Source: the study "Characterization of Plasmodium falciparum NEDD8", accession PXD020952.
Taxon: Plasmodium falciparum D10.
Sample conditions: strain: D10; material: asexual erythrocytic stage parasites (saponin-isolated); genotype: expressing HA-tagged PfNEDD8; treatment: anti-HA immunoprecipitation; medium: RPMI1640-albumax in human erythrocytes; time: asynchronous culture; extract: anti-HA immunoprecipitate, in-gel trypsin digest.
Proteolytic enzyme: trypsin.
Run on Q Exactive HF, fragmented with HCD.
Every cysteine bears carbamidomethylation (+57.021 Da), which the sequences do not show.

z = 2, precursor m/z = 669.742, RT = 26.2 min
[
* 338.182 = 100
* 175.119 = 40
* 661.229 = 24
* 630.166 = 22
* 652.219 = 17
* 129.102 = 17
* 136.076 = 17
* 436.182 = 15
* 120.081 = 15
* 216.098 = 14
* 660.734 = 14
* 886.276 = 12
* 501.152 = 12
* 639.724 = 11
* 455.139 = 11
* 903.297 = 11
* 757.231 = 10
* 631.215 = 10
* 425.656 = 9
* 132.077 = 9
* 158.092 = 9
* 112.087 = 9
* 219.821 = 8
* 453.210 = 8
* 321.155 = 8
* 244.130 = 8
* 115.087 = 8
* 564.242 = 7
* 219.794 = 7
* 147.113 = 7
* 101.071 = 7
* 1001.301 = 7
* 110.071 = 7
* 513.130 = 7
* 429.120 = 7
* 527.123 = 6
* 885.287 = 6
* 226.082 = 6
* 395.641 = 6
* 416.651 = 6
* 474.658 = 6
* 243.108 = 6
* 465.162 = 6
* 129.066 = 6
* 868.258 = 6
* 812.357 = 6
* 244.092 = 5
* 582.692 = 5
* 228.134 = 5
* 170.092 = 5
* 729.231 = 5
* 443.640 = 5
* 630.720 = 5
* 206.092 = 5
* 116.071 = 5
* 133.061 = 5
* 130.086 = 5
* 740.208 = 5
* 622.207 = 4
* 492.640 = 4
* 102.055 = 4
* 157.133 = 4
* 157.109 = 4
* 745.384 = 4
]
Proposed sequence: NMQDMVEDYR plus a calcium ion in place of two protons (+37.947 Da), site not determined (prob. 90%)
Source protein: Keratin, type II cytoskeletal 1 (KRT1, P04264) | Residues: 258-267 | Organism: Homo sapiens
Ion assignments:
m/z 338.182: y2
m/z 175.119: y1
m/z 661.229: precursor-NH3²⁺
m/z 136.076: imm(Y)
m/z 436.182: y3-NH3
m/z 660.734: precursor-H2O²⁺
m/z 886.276: b7
m/z 757.231: b6
m/z 158.092: y1-NH3
m/z 112.087: imm(R-NH3)
m/z 453.210: y3
m/z 321.155: y2-NH3
m/z 564.242: y4-H2O
m/z 101.071: imm(Q)
m/z 1001.301: b8
m/z 513.130: int(D[+37.9469]MVE)
m/z 527.123: b4
m/z 474.658: y7-NH3²⁺
m/z 868.258: b7-H2O
m/z 812.357: y6
m/z 740.208: b6-NH3
m/z 102.055: imm(E)
m/z 157.109: y1-H2O